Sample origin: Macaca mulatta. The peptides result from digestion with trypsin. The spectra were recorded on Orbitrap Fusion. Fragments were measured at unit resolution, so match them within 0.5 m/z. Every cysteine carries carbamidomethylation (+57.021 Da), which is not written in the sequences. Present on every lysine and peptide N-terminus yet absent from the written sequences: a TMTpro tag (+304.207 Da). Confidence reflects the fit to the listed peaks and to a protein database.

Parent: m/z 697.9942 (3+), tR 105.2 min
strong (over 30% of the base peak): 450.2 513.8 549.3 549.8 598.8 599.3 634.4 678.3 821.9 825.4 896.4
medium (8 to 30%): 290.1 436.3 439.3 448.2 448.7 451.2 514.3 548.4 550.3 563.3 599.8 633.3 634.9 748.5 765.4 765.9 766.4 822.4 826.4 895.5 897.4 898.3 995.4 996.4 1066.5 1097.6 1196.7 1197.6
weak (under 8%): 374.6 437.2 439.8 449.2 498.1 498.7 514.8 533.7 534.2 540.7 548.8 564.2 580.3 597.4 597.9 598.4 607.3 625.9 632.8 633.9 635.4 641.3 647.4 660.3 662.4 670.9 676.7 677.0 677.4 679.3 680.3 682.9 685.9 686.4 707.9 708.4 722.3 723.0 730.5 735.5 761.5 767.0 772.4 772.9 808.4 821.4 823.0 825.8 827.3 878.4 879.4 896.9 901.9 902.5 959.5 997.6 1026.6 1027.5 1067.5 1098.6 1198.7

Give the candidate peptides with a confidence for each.
MPNTFMAVAM[+15.9949]DLCDR (confidence 99%)

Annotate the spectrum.
- 290.1: y2
- 436.3: b1
- 437.2: b1 13C
- 448.7: y7^2+
- 450.2: y3
- 451.2: y3 13C
- 513.8: b6^2+
- 549.3: b7^2+
- 563.3: y4
- 564.2: y4 13C
- 598.8: b8^2+
- 634.4: b9^2+
- 647.4: b3
- 660.3: y5-H2O
- 678.3: y5
- 679.3: y5 13C
- 707.9: b10^2+
- 730.5: b4-H2O
- 748.5: b4
- 765.4: b11^2+
- 808.4: y6-NH3
- 821.9: b12^2+
- 825.4: y6
- 895.5: b5
- 896.4: y7
- 901.9: b13^2+
- 959.5: b14^2+
- 995.4: y8
- 996.4: y8 13C
- 1026.6: b6
- 1027.5: b6 13C
- 1066.5: y9
- 1067.5: y9 13C
- 1097.6: b7
- 1098.6: b7 13C
- 1196.7: b8

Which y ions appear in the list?
y2, y3, y4, y5, y6, y7, y8 and y9.

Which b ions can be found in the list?
b1, b3, b4, b5, b6, b7, b8, b9, b10, b11, b12, b13 and b14.

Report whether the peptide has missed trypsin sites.
Zero.